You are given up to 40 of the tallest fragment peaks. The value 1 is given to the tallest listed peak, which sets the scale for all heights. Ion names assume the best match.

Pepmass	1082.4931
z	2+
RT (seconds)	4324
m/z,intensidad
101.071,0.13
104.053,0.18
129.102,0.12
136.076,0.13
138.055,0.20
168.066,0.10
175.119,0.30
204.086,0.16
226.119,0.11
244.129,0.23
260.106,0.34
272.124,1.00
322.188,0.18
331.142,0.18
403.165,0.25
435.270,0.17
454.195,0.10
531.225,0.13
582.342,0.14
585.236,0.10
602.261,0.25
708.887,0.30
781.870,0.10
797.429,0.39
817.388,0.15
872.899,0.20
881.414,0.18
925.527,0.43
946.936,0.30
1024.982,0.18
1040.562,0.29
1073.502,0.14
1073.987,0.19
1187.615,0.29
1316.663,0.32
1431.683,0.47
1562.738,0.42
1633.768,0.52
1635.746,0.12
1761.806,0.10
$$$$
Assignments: imm Q (101.07), imm M (104.05), y1 (175.12), a3 (244.13), int. MQ (260.11), b3 (272.12), y2 (322.19), int. MQA (331.14), b4 (403.17), y3 (435.27), b5 (531.23), y4 (582.34), b6-NH3 (585.24), b6 (602.26), y12²⁺ (781.87), y6 (797.43), y13²⁺ (817.39), y14-NH3²⁺ (872.90), y14²⁺ (881.41), y7 (925.53), y15²⁺ (946.94), y17²⁺ (1024.98), y8 (1040.56), precursor-H2O²⁺ (1073.50), precursor-NH3²⁺ (1073.99), y9 (1187.62), y10 (1316.66), y11 (1431.68), y12 (1562.74), y13 (1633.77), y14 (1761.81)
Sequences that fit:
1. DGVMQAMDEFDKSQFLFR | very strong
Modified residues: none; Chemical formula: C95H142N24O30S2; Bond coverage: 15 of 17; Neutral mass: 2162.972 Da; Stretches of unproven order: G2-V3, S13-Q14

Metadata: Organism of origin: Homo sapiens. Experimental condition: material: ejaculated spermatozoa. Proteins were cut into peptides with trypsin. Fragmentation method: HCD.